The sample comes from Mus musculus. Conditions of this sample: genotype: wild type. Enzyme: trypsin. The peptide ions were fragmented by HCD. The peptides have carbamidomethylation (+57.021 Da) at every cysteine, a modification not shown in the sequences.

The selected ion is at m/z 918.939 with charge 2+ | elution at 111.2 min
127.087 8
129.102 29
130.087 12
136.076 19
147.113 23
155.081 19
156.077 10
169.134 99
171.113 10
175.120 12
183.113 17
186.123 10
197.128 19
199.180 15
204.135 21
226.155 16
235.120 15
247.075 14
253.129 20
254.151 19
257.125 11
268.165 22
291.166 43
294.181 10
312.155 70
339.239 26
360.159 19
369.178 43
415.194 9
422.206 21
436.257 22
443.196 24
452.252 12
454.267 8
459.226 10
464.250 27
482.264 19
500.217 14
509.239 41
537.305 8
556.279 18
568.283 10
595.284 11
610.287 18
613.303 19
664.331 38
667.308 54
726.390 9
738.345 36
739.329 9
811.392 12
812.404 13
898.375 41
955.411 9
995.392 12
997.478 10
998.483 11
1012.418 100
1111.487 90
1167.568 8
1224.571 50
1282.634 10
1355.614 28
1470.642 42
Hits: {"LGPVDMLVNCAGTSMSGK": "very strong, 99%"}
Calculated monoisotopic mass: 1835.8580 Da
Matched intensity: 75%
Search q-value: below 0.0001
Observed mass: 1835.863 Da
Order not fixed by the main ion series: L1-G2
Fragment matches: 147.113: y(1), 204.135: y(2), 291.166: y(3), 422.206: y(4), 509.239: y(5), 610.287: y(6), 667.308: y(7), 738.345: y(8), 898.375: y(9), 1012.418: y(10), 1111.487: y(11), 1224.571: y(12), 1355.614: y(13), 1470.642: y(14), 171.113: b(2), 268.165: b(3), 482.264: b(5), 613.303: b(6), 726.390: b(7), 129.102: y(1)-H2O, 130.087: y(1)-NH3, 186.123: y(2)-H2O, 995.392: y(10)-NH3, 464.250: b(5)-H2O, 454.267: a(5), 127.087: GP-CO internal, 155.081: GP internal, 169.134: PV-CO internal, 197.128: PV internal, 247.075: DM internal, 254.151: GPV internal, 312.155: PVD internal, 360.159: DML internal, 369.178: GPVD internal, 443.196: PVDM internal, 459.226: VDML internal, 556.279: PVDML internal